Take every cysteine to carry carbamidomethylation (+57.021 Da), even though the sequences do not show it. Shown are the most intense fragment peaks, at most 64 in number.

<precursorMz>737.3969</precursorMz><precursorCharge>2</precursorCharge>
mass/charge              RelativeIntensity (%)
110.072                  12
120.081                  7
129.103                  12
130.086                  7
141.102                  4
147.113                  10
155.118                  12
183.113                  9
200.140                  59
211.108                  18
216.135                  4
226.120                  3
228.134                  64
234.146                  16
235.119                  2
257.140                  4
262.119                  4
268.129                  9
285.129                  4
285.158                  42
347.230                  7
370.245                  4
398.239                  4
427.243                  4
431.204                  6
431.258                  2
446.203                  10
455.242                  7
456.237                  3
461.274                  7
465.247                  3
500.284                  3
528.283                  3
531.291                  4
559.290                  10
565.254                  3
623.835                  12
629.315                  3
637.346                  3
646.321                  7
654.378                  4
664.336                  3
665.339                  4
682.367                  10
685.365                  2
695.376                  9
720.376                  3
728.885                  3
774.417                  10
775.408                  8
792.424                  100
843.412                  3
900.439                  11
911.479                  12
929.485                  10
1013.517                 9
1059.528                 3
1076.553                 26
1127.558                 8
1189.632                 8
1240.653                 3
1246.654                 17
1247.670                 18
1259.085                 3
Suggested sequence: NIGIFHPSFNLSK
Confidence: firm, 99%
Mods: none | Molecular formula: C69H104N18O18 | Calculated mass: 1472.7776 Da | Error: +1.1 ppm | Source protein: 1-acylglycerol-3-phosphate O-acyltransferase PNPLA3 (PNPLA3, Q9NST1) | Residues: 80-92 | Observed mass: 1472.779 Da
Marked peaks: y1 147.113, y2 234.146, y3 347.230, y4 461.274, y6 695.376, y7 792.424, y8 929.485, y8++ 465.247, y9 1076.553, y10 1189.632, y11 1246.654, y11++ 623.835, b2 228.134, b3 285.158, b4 398.239, b6 682.367, b9 1013.517, b10 1127.558, b11 1240.653, b12++ 664.336, y1-H2O 129.103, y1-NH3 130.086, y2-H2O 216.135, y7-H2O 774.417, y7-NH3 775.408, y8-H2O 911.479, y8-H2O++ 456.237, y9-NH3 1059.528, b2-NH3 211.108, b3-NH3 268.129, b5-NH3 528.283, b6-NH3 665.339, a2 200.140, a4 370.245, a6 654.378, parent-NH3++ 728.885, HP internal 235.119, FN internal 262.119, PSFN internal 446.203, GIFH internal 455.242, PSFNL internal 559.290, PSFNLS internal 646.321, Imm-H 110.072, Imm-F 120.081

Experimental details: The sample originates from Homo sapiens. Cleaved with trypsin. Peptides were fragmented with HCD.